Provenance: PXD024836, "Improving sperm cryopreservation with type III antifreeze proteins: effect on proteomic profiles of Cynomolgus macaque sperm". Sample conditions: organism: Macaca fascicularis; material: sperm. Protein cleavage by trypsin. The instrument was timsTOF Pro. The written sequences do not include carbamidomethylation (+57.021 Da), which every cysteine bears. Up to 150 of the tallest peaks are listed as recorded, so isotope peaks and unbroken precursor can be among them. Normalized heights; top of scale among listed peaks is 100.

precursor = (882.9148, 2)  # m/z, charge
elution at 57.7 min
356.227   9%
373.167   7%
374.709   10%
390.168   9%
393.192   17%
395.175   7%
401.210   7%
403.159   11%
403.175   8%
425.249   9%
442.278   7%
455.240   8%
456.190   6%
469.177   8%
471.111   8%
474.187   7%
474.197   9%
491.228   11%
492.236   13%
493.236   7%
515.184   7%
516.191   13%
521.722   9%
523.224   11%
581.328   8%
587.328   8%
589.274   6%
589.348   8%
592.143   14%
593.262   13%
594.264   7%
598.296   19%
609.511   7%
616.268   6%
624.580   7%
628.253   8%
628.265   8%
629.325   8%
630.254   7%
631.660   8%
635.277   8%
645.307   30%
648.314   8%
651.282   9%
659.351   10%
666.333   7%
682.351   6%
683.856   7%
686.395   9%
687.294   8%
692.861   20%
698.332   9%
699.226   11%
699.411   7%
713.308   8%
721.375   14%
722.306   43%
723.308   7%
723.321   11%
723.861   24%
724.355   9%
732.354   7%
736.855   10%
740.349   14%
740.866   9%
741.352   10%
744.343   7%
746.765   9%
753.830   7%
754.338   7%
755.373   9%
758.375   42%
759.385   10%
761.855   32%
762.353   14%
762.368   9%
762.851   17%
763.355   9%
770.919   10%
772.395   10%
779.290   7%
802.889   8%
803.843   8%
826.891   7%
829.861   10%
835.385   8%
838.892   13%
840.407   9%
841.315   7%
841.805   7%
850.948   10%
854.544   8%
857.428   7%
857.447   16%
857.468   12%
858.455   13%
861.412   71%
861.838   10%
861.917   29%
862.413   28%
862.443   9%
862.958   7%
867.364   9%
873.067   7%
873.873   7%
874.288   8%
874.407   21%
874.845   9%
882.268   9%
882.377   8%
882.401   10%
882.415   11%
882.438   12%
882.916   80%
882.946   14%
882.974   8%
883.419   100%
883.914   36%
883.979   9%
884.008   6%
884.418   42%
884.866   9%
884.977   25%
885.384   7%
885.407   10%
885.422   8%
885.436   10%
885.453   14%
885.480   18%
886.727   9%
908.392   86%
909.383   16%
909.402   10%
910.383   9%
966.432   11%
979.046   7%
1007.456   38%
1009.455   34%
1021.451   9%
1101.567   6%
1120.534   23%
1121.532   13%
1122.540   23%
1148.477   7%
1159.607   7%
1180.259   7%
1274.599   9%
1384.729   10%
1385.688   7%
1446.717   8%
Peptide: LECAK[Carbamyl]LVWEEAMSR, 0.90
Monoisotopic mass: 1763.8335 Da
Error: -10.4 ppm
Intensity explained: 38%
Bond coverage: 9 of 13
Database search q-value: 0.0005
Order not fixed by the main ion series: L1-E2, E10-A11, M12-R14
Peaks accounted for: 356.23 [internal-AK[Carbamyl]L], 393.19 [y3], 403.16 [b3], 403.18 [internal-CAK[Carbamyl]], 456.19 [b4-H2O], 474.20 [b4], 593.26 [y5], 594.26 [y5 13C], 628.27 [b5-NH3], 645.31 [b5], 722.31 [y6], 723.31 [y6 13C], 758.38 [b6], 761.86 [y12^2], 762.35 [y12^2 13C], 762.85 [y12^2 13C2], 763.36 [y12^2 13C3], 840.41 [b7-NH3], 857.45 [b7], 858.46 [b7 13C], 874.41 [prec-NH3^2], 882.92 [prec^2], 883.42 [prec^2 13C], 883.91 [prec^2 13C2], 884.42 [prec^2 13C3], 908.39 [y7], 909.40 [y7 13C], 1007.46 [y8], 1120.53 [y9], 1121.53 [y9 13C], 1274.60 [y10-NH3]